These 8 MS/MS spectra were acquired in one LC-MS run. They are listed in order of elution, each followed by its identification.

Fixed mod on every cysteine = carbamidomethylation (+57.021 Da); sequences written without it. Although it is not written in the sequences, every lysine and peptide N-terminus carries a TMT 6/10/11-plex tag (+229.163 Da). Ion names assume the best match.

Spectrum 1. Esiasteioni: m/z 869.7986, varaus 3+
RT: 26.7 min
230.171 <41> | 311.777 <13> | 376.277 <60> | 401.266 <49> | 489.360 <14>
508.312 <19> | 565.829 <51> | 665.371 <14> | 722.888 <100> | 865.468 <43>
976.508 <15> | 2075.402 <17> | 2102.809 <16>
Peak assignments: 376.277 is y1, 489.360 is y2, 865.468 is y5, 401.266 is b3²⁺, 508.312 is b5²⁺, 565.829 is b6²⁺, 665.371 is b8²⁺, 722.888 is b9²⁺, 230.171 is whole tag
Top hit: KVDVDDAQDVAQSCEIK (0.99)

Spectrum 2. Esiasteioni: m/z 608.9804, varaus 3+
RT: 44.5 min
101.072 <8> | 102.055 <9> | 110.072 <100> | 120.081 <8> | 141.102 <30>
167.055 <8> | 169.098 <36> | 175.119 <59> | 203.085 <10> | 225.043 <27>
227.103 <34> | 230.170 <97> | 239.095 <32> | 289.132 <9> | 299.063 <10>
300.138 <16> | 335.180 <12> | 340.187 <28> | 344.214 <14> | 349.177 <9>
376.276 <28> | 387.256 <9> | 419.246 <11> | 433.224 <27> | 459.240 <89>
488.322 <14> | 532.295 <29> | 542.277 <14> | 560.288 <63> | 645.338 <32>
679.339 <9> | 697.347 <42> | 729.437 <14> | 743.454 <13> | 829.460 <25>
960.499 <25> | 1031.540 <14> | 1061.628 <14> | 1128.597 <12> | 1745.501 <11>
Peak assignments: 175.119 is y1, 419.246 is y3, 645.338 is y5, 829.460 is y7, 960.499 is y8, 1031.540 is y9, 1128.597 is y10, 344.214 is b1, 459.240 is b2, 560.288 is b3, 697.347 is b4, 349.177 is b4²⁺, 433.224 is b6²⁺, 289.132 is y2-NH3, 542.277 is b3-H2O, 679.339 is b4-H2O, 532.295 is a3, 141.102 is internal PA-CO, 169.098 is internal PA, 203.085 is internal AM, 227.103 is internal PE, 300.138 is internal PAM, 340.187 is internal IPE, 102.055 is imm(E), 110.072 is imm(H), 230.170 is whole tag
Top hit: NDTHPAMAIPELMR (0.99)

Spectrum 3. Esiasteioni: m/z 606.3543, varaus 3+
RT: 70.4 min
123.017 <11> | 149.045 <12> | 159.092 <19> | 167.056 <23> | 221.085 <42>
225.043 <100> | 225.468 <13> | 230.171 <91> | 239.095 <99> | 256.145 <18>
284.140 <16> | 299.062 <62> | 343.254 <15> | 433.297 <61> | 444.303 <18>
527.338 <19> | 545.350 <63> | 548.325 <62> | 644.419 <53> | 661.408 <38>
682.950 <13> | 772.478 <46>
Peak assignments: 433.297 is y2, 548.325 is y3, 661.408 is y4, 343.254 is b1, 444.303 is b2, 545.350 is b3, 644.419 is b4, 772.478 is b5, 527.338 is b3-H2O, 256.145 is internal PW-CO, 284.140 is internal PW, 159.092 is imm(W), 230.171 is whole tag
Top hit: ITTVQTPWLDGK (0.99)

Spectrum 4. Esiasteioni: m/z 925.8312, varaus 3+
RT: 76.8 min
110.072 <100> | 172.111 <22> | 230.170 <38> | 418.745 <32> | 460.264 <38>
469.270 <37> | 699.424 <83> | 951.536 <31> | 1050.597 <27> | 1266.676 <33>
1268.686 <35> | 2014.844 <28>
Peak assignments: 951.536 is y8, 1050.597 is y9, 699.424 is b4, 418.745 is b5²⁺, 469.270 is b6²⁺, 1266.676 is b9, 460.264 is b6-H2O²⁺, 110.072 is imm(H), 230.170 is whole tag
Top hit: LQVEHTVTEEITDVDLVHAQLR as its M+1 isotope (0.90)

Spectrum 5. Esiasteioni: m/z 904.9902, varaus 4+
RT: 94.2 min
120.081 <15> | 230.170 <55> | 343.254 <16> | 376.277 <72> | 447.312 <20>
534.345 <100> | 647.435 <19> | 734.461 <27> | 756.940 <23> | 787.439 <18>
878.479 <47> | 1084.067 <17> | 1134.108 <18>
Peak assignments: 376.277 is y1, 447.312 is y2, 534.345 is y3, 647.435 is y4, 734.461 is y5, 343.254 is b1, 787.439 is b5, 756.940 is b10²⁺, 878.479 is b13²⁺, 1084.067 is b16²⁺, 120.081 is imm(F), 230.170 is whole tag
Top hit: LTIDDVKPGDAGDYTFVPDGYALSISAK as its M+1 isotope (0.90)

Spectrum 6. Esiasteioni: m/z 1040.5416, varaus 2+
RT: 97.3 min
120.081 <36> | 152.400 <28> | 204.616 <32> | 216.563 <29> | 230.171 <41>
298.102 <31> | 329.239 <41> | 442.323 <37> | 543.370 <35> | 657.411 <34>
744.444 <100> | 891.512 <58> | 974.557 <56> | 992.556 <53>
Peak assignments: 329.239 is b1, 442.323 is b2, 543.370 is b3, 657.411 is b4, 744.444 is b5, 891.512 is b6, 992.556 is b7, 974.557 is b7-H2O, 120.081 is imm(F), 230.171 is whole tag
Top hit: VLTNSFTIGQEADIETL (0.85)

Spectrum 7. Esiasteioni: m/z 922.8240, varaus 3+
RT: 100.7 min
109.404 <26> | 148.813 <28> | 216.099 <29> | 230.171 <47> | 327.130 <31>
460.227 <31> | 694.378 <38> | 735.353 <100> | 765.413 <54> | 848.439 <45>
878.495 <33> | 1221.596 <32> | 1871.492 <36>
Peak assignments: 694.378 is y4, 765.413 is y5, 878.495 is y6, 460.227 is b2, 735.353 is b4, 848.439 is b5, 1221.596 is b9, 216.099 is internal SQ, 327.130 is internal PDN, 230.171 is whole tag
Top hit: DDQFLSASQLLPDNLIAACSK as its M+2 isotope (0.90)

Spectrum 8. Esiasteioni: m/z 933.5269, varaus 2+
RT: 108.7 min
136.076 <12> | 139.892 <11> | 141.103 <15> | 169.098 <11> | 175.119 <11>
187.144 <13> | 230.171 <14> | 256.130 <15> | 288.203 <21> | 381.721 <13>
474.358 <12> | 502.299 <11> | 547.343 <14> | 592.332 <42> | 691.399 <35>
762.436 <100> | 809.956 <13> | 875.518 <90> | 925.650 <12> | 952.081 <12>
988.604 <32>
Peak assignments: 592.332 is b3, 691.399 is b4, 762.436 is b5, 875.518 is b6, 988.604 is b7, 141.103 is internal PA-CO, 169.098 is internal PA, 256.130 is internal PAS, 136.076 is imm(Y), 230.171 is whole tag
Top hit: TFNVALLQPASVTIY (0.85)

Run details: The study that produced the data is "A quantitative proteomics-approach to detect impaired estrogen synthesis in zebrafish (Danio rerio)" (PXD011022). The sample was taken from Danio rerio. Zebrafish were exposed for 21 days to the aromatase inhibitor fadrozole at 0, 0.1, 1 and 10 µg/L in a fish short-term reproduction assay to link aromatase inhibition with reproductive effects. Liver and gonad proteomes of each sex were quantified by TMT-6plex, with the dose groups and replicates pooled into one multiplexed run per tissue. Sample conditions: material: liver; time: 21 days exposure. The peptides come from proteins digested with trypsin. The peptides were measured on Q Exactive.